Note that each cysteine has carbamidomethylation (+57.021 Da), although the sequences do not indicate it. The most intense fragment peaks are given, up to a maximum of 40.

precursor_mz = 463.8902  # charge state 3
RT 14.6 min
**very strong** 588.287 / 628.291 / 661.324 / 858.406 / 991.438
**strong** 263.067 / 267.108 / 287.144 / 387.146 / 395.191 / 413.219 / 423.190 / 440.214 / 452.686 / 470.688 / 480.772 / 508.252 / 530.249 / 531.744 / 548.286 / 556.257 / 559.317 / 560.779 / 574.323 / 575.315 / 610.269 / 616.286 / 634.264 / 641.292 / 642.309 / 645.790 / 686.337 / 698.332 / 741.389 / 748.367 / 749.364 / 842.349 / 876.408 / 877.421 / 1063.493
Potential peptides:
#1 VDIADQSNDKER, probability 99%
Modified residues: none
Calculated mass: 1388.6532 Da
Intensity explained: 33%
Identified fragments: y7-H2O 858.406, y10++ 588.287, y8 991.438, y5 661.324, y9++ 531.744, y7 876.408, y6 748.367, y11++ 645.790, y4-NH3 530.249, b6 642.309

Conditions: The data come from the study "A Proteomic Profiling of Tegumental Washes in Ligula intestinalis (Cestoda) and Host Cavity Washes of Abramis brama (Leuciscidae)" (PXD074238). Sample conditions: extract: PBS wash with protease inhibitors. Peptides were produced with trypsin as the protease. Acquisition instrument: timsTOF Pro.